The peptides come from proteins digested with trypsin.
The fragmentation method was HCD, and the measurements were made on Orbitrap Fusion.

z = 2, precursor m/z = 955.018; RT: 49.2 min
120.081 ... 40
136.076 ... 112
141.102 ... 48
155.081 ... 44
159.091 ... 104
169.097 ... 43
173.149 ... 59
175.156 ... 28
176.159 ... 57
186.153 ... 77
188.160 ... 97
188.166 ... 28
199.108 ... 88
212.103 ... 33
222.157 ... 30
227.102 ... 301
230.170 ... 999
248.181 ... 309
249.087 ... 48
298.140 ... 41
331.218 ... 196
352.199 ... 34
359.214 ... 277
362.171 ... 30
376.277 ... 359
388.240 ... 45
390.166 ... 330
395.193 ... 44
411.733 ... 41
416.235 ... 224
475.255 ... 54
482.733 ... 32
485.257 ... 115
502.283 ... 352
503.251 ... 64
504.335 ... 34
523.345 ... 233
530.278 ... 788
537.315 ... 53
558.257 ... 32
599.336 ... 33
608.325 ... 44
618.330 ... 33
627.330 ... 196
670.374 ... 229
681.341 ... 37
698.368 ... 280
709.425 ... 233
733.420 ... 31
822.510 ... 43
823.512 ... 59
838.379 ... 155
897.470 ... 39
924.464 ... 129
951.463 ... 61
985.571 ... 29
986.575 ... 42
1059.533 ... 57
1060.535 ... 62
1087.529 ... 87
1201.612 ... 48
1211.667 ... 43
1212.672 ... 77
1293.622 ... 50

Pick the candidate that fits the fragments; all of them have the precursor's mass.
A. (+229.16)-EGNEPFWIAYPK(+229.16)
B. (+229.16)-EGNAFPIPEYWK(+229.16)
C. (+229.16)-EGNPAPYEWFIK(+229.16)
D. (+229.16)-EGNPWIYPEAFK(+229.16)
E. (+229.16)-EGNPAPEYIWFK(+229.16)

E, which is (+229.16)-EGNPAPEYIWFK(+229.16). Matches among the b and y ions: 4 for A, 4 for B, 9 for C, 6 for D and 13 for E.

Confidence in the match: confident
Fragment assignments:
- whole tag, 230.170
- b3, 530.278
- y1, 376.277
- a3, 502.283
- int. PEY, 390.166
- int. PE, 227.102
- b5, 698.368
- b1, 359.214
- y2, 523.345
- y3, 709.425
- a5, 670.374
- b2, 416.235
- a1, 331.218
- b4, 627.330
- b7, 924.464
- Y immonium, 136.076
- W immonium, 159.091
- int. PE-CO, 199.108
- b8, 1087.529
- int. PEYI, 503.251
- a8 isotope, 1060.535
- a8, 1059.533
- int. PA-CO, 141.102
- a2, 388.240
- int. PAPE, 395.193
- y7, 1211.667
- y4, 822.510
- int. PA, 169.097
- int. APE, 298.140
- F immonium, 120.081
- b5-NH3, 681.341
- int. NP, 212.103
- a4, 599.336
- int. PAPEY, 558.257
- y5, 985.571